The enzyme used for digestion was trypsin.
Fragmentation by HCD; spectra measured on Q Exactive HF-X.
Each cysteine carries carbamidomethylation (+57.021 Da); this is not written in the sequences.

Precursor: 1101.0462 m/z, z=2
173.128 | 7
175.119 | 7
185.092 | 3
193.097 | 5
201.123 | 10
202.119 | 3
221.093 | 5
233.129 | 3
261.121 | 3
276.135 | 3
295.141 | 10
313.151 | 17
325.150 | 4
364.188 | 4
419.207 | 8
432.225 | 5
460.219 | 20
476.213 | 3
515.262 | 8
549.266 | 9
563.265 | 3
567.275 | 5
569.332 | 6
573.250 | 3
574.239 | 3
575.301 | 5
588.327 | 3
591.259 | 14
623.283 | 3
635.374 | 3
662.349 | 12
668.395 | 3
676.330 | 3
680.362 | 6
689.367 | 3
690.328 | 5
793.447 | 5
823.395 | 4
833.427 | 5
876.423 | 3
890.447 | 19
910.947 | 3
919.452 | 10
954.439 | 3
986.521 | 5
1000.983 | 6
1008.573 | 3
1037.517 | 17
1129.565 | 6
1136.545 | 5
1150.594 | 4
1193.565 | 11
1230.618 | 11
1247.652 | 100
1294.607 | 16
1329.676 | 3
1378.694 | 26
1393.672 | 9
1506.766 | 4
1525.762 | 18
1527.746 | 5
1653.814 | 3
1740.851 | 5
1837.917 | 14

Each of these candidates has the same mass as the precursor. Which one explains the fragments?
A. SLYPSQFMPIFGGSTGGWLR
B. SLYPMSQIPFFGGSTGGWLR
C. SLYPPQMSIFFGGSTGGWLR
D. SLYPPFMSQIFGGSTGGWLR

Selected: A, SLYPSQFMPIFGGSTGGWLR. Counting the matched b and y ions gives 20 for A, 12 for B, 12 for C and 13 for D.

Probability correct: 99%
Fragment ions: 173.128 = a2, 175.119 = y1, 185.092 = int PS, 201.123 = b2, 233.129 = int YP-CO, 261.121 = int YP, 276.135 = int QF, 295.141 = int PSQ-H2O, 313.151 = int PSQ, 364.188 = b3, 460.219 = int PSQF, 476.213 = int YPSQ, 588.327 = y5, 591.259 = int PSQFM, 676.330 = b6, 689.367 = y6, 823.395 = b7, 833.427 = y8, 890.447 = y9, 910.947 = y17-NH3²⁺, 919.452 = y17²⁺, 954.439 = b8, 1000.983 = y18²⁺, 1037.517 = y10, 1150.594 = y11, 1230.618 = y12-NH3, 1247.652 = y12, 1294.607 = b11-NH3, 1378.694 = y13, 1525.762 = y14, 1653.814 = y15, 1740.851 = y16, 1837.917 = y17